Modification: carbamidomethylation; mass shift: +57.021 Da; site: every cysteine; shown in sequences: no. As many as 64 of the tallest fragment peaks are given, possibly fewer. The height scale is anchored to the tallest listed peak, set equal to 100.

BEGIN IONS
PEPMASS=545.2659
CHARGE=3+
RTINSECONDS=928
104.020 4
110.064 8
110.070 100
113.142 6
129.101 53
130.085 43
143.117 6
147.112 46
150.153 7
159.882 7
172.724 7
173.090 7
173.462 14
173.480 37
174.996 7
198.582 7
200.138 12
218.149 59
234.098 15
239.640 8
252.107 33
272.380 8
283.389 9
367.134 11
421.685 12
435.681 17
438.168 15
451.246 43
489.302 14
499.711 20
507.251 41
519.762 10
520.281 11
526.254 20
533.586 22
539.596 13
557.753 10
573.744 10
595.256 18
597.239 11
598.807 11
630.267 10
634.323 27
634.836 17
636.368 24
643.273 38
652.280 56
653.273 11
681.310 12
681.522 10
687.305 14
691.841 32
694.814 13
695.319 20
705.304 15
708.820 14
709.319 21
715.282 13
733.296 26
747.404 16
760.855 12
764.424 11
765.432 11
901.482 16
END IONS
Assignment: GGHDAGTHHQFTGIAK
Match confidence: confident, 99%
Next best: nothing close
Modifications: none; Precursor mass error: +0.1 ppm; Explained intensity: 69%; From protein: ATP synthase membrane subunit K, mitochondrial (H4Q32_004874, A0ABQ8N060); Protein's organism: Labeo rohita; Precursor neutral mass: 1632.776 Da; Stretches of unproven order: G6-H8, T12-G13
Peak identities: 110.070 [immonium H], 218.149 [y2], 652.280 [b13++], 129.101 [y1-H2O], 147.112 [y1], 130.085 [y1-NH3], 451.246 [y8++], 507.251 [y14+++], 643.273 [b13-H2O++], 252.107 [b3], 691.841 [y13++], 634.323 [y12++], 733.296 [b8], 636.368 [y6], 709.319 [b14++ 13C], 526.254 [y15+++], 499.711 [b10++], 435.681 [b9++], 901.482 [y8], 747.404 [y7-NH3], 705.304 [a8], 438.168 [b5], 234.098 [b3-H2O], 489.302 [y5], 708.820 [b14++], 715.282 [b8-H2O], 200.138 [y2-H2O], 598.807 [y11++], 764.424 [y7], 367.134 [b4]

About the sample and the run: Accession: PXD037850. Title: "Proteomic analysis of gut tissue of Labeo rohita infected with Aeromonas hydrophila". Organism of origin: Labeo rohita. Experimental condition: material: intestine tissue; treatment: vehicle (PBS injection); time: 48 hours post infection. Enzyme used for proteolysis: trypsin. Measured on Orbitrap Fusion (HCD).